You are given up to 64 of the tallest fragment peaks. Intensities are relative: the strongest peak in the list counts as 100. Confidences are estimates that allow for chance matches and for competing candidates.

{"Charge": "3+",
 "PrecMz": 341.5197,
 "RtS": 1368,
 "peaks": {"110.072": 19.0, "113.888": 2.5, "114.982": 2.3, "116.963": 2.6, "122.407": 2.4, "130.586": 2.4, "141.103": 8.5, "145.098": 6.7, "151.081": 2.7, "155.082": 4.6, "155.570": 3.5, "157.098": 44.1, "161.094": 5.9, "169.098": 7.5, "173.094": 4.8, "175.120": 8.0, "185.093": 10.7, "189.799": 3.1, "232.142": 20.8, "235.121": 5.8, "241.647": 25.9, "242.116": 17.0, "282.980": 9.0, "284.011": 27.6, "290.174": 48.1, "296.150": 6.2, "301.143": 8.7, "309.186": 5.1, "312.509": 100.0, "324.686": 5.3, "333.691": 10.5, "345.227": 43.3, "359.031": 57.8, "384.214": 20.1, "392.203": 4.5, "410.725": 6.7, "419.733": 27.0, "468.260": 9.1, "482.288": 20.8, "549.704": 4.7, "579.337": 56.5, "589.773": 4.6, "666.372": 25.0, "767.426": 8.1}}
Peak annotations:
110.072: immonium H
141.103: PA-CO internal
145.098: AT-CO internal
155.082: AT-H2O internal
157.098: a2
169.098: PA internal
173.094: AT internal
175.120: y1
185.093: b2
232.142: y2
235.121: PH internal
241.647: y4 2+
290.174: y5 2+
312.509: y9 3+
324.686: y6-H2O 2+
333.691: y6 2+
345.227: y3
384.214: y7 2+
410.725: y8-H2O 2+
419.733: y8 2+
468.260: y9 2+
482.288: y4
579.337: y5
666.372: y6
767.426: y7
Peptide call: SPATSPHLGR
Probability correct: 0.99
Not ruled out: -
Formula: C43H71N15O14
Precursor error: +6.6 ppm
Intensity explained: 76%
Bonds covered: 9 of 9
Source protein: Ras and Rab interactor 1 (RIN1, Q13671)
Residues whose order the peaks leave open: none

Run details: Source organism: Homo sapiens. Acquired with HCD fragmentation.